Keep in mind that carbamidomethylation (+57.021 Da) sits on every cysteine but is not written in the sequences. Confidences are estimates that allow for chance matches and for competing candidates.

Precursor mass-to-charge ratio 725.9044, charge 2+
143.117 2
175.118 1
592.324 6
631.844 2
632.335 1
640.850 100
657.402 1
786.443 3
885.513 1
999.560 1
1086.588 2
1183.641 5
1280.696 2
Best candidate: AVPPSNVEAVQALR
Estimated confidence: 99%
Modified residues: none
Intensity explained: 100%
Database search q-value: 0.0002
Neutral mass: 1449.794 Da
Order not shown by the fragments: A1-V2, A9-L13
Peak annotations:
a2 143.12
y1 175.12
y11 2+ 592.32
y12-H2O 2+ 631.84
y12-NH3 2+ 632.34
y12 2+ 640.85
y6 657.40
y7 786.44
y8 885.51
y9 999.56
y10 1086.59
y11 1183.64
y12 1280.70

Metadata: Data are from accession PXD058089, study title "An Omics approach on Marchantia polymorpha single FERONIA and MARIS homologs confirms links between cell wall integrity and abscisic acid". The sample under study is from Marchantia polymorpha. Recorded for this sample: run type: fraction series; material: thallus with rhizoids; pooled conditions: Tak-1, Tak-2, Mpfer-1, Mpmri-1; extract: strong cation exchange fractionation; fraction: SCX fraction 5. Protein digestion was performed with trypsin. Setup: Q Exactive Plus, HCD.